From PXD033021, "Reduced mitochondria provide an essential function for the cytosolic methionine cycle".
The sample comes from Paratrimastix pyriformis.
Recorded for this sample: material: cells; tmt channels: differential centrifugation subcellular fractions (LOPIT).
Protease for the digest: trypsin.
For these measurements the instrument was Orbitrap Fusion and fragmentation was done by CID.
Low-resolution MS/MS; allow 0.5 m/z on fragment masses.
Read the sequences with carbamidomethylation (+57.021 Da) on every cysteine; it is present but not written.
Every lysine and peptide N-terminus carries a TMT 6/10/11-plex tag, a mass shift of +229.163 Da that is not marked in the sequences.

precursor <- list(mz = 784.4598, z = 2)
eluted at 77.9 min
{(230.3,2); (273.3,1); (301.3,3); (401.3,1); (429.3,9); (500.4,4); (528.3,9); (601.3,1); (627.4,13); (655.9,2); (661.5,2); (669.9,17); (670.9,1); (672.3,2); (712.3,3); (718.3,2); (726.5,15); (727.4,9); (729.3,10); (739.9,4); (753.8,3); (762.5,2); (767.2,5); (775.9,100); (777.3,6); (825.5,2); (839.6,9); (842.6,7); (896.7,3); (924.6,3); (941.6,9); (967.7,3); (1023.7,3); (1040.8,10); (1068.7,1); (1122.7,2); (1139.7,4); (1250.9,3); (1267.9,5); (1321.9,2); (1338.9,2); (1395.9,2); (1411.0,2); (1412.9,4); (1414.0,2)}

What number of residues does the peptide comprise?
A total of 13 residues.

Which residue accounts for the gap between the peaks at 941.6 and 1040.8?
The match is valine (V): gap 99.2, residue mass 99.1.

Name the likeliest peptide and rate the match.
- AQVVVIGATNRPN, probability 99%

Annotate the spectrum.
230.3 [y2 +PN], 601.3 [y5 +TNR], 729.3 [y7 +GA], 842.6 [y8 +I], 941.6 [y9 +V], 1040.8 [y10 +V], 1139.7 [y11 +V], 1267.9 [y12 +Q], 301.3 [b1 +A], 429.3 [b2 +Q], 528.3 [b3 +V], 627.4 [b4 +V], 726.5 [b5 +V], 839.6 [b6 +I], 896.7 [b7 +G], 967.7 [b8 +A], 1068.7 [b9 +T], 1338.9 [b11 +NR], 669.9 [b11++], 712.3 [y7-NH3], 825.5 [y8-NH3], 924.6 [y9-NH3], 1023.7 [y10-NH3], 1250.9 [y12-NH3], 1321.9 [b11-NH3], 273.3 [a1], 401.3 [a2], 775.9 [precursor-H2O++]

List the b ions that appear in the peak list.
b1, b2, b3, b4, b5, b6, b7, b8, b9 and b11.

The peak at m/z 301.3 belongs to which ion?
Peak m/z 301.3 -> b1: the first residue (A), charge 1+.

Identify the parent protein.
Cell division control protein 48 E (PAPYR_6990, A0ABQ8UE22), residues 405 to 417.